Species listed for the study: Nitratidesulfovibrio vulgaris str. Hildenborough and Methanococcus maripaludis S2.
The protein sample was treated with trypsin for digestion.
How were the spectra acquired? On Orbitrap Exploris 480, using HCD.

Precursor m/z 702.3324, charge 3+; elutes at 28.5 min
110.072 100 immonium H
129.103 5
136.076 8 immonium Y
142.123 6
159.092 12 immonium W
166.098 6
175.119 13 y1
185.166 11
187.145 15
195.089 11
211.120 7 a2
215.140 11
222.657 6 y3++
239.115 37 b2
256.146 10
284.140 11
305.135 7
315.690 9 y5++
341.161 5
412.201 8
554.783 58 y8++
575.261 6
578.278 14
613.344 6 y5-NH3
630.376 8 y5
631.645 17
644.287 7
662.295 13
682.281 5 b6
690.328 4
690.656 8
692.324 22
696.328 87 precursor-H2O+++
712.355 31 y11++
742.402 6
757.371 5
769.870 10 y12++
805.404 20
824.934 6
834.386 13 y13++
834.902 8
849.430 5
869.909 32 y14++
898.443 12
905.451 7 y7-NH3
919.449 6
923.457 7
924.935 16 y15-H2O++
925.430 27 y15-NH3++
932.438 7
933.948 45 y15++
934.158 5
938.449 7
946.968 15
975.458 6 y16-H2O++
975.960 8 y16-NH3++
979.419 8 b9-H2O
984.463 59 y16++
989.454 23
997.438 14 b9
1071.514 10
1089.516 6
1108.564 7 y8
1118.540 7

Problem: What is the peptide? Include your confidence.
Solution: HTQAEDLSDWYEGELRR (0.99)

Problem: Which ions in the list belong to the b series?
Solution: b2, b6 and b9.

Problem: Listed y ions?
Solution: y1, y3, y5, y8, y11, y12, y13, y14, y15 and y16.

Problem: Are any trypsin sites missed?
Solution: 1, after R16.